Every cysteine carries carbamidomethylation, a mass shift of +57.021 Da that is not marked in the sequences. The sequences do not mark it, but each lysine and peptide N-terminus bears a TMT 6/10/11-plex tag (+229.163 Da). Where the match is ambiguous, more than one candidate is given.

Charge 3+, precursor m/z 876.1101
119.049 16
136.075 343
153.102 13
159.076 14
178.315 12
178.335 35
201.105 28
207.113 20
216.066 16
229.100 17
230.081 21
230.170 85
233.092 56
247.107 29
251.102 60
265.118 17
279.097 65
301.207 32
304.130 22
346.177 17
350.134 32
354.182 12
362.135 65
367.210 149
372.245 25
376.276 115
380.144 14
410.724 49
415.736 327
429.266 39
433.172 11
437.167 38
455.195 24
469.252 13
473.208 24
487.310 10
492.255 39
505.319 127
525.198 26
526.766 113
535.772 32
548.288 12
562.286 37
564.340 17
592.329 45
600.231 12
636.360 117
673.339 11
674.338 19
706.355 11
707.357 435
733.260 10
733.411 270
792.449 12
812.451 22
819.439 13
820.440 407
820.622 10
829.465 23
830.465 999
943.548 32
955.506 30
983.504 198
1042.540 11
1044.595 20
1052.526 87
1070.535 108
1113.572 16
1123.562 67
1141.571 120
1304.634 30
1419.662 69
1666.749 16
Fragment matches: 376.28 = y1 | 505.32 = y2 | 636.36 = y3 | 733.41 = y4 | 367.21 = y4++ | 830.47 = y5 | 415.74 = y5++ | 943.55 = y6 | 1044.60 = y7 | 301.21 = b1 | 372.25 = b2 | 429.27 = b3 | 592.33 = b4 | 707.36 = b5 | 820.44 = b6 | 983.50 = b7 | 1070.54 = b8 | 1141.57 = b9 | 1304.63 = b10 | 1419.66 = b11 | 487.31 = y2-H2O | 812.45 = y5-H2O | 1052.53 = b8-H2O | 1123.56 = b9-H2O | 792.45 = a6 | 955.51 = a7 | 1042.54 = a8 | 1113.57 = a9 | 159.08 = int(SA) | 201.11 = int(PM-CO) | 229.10 = int(PM) | 233.09 = int(YS-H2O) | 247.11 = int(YT-H2O) | 251.10 = int(YS) | 265.12 = int(YT) | 279.10 = int(YD) | 350.13 = int(AYD) | 362.14 = int(DYT-H2O) | 380.14 = int(DYT) | 437.17 = int(SAYD) | 455.20 = int(PPME) | 136.08 = immonium Y | 230.17 = cleaved tag
Hits: {"AAGYDLYSAYDYTIPPMEK": 0.99}
Modifications: only the fixed ones
Precursor error: +0.2 ppm
Explained intensity: 88%
Cleavages seen: 18 of 18
From protein: Deoxyuridine 5'-triphosphate nucleotidohydrolase, mitochondrial (DUT, P33316)
Position in protein: 133-151
Species: Homo sapiens
Observed mass: 2625.308 Da

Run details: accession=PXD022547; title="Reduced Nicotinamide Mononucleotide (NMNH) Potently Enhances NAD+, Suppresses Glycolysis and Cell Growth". Sample species: Homo sapiens. Experimental condition: material: cultured cells. The proteins had been digested by trypsin. Fragment spectra were generated by HCD and measured on Orbitrap Fusion Lumos.